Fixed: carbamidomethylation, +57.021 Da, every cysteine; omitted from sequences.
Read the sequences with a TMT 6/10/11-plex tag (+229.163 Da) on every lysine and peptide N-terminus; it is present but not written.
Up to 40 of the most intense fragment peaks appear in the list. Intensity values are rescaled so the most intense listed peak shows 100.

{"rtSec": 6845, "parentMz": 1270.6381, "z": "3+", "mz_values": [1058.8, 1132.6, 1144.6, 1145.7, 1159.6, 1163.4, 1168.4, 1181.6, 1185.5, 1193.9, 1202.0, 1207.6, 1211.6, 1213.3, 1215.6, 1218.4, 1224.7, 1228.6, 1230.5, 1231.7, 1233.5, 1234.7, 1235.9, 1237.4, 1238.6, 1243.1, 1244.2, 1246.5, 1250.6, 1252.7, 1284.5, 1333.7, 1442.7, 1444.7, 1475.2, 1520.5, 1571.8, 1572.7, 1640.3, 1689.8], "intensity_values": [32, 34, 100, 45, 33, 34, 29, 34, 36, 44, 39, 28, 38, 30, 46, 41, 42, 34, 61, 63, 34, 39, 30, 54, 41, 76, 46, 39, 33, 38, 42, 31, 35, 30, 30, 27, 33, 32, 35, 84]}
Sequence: ASGATILSTLANLEGEETFEASMLGQAEEVVQER
Certainty: 60%
Measured neutral mass: 3808.892 Da
Assigned peaks: [(1132.6, "b20 2+"), (1144.6, "y10 or b10"), (1168.4, "b21 2+"), (1211.6, "b22 2+"), (1215.6, "b11"), (1333.7, "y24 2+ or b24 2+"), (1442.7, "b13"), (1475.2, "y27-H2O 2+"), (1571.8, "b14"), (1572.7, "b14 iso1"), (1640.3, "b30 2+"), (1689.8, "b31 2+")]

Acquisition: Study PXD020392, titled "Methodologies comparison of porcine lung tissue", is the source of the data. The specimen is from Sus scrofa domesticus. Sample conditions: material: lung tissue; tmt mix: control and hydrogen sulfide inhalation lung samples; fraction: fraction 4. The proteins underwent trypsin digestion. Setup: Orbitrap Fusion Lumos, CID. Fragment masses are of low resolution, good to about 0.5 m/z.